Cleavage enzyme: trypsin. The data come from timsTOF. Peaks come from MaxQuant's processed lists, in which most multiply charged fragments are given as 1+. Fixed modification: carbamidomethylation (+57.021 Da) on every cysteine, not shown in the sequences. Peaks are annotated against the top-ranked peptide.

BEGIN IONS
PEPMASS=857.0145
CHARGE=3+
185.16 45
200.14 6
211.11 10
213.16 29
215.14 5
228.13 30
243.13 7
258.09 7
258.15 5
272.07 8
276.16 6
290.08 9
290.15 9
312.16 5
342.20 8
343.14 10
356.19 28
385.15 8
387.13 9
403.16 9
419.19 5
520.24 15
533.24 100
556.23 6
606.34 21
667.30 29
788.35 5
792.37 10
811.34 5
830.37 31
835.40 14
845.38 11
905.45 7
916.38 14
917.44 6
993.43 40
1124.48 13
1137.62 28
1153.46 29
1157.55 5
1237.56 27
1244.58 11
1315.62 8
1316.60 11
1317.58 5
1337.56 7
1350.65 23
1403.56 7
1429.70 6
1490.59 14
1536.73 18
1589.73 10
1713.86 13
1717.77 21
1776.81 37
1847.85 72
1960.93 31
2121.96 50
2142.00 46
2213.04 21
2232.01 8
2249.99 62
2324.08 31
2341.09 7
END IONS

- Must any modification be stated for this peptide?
  No reportable modification.

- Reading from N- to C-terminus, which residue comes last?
  Arginine, i.e. R.

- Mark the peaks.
  y2 = 290.15 | b3-18 = 343.14 | y3 = 419.19 | y4 = 520.24 | y5 = 667.30 | y6 = 830.37 | b9 = 916.38 | y7 = 993.43 | y8 = 1153.46 | y10 = 1403.56 | y11 = 1490.59

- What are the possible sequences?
  ISCPEGSNAYSSYCYYFTEDR (high)